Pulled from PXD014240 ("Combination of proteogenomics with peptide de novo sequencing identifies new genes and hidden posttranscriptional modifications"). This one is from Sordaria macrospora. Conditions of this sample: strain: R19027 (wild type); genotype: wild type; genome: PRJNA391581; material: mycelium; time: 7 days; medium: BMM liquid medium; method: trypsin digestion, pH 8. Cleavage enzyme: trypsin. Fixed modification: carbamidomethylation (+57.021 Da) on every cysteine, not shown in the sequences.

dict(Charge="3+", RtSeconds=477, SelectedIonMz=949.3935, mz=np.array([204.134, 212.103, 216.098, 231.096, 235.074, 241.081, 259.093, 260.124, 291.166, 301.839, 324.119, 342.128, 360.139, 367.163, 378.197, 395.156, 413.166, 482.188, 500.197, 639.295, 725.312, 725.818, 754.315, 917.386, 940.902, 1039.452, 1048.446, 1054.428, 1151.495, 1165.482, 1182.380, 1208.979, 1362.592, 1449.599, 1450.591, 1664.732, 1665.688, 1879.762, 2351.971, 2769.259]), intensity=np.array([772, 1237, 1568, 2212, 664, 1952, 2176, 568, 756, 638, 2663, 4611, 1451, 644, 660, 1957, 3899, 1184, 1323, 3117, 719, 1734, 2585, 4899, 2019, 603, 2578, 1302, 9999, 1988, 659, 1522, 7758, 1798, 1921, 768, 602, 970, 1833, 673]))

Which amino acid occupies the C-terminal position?
K, that is, lysine.

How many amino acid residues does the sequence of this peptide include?
Its length is 27 residues.

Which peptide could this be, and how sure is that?
EETASSM[Oxidation]SQSQSQSPNPHYDSSSSSGK (99%)

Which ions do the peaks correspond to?
204.134 y2, 212.103 int(PN), 216.098 int(SQ), 231.096 a2, 235.074 int(SM[Oxidation]), 241.081 b2-H2O, 259.093 b2, 260.124 int(TAS), 291.166 y3, 342.128 b3-H2O, 360.139 b3, 378.197 y4, 413.166 b4-H2O, 500.197 b5-H2O, 639.295 y7, 725.312 y14++, 754.315 y8, 917.386 y9, 1039.452 y20-NH3++, 1054.428 y10, 1151.495 y11, 1362.592 y13, 1449.599 y14, 1450.591 y14 13C, 1664.732 y16

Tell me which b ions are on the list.
b2 and b3.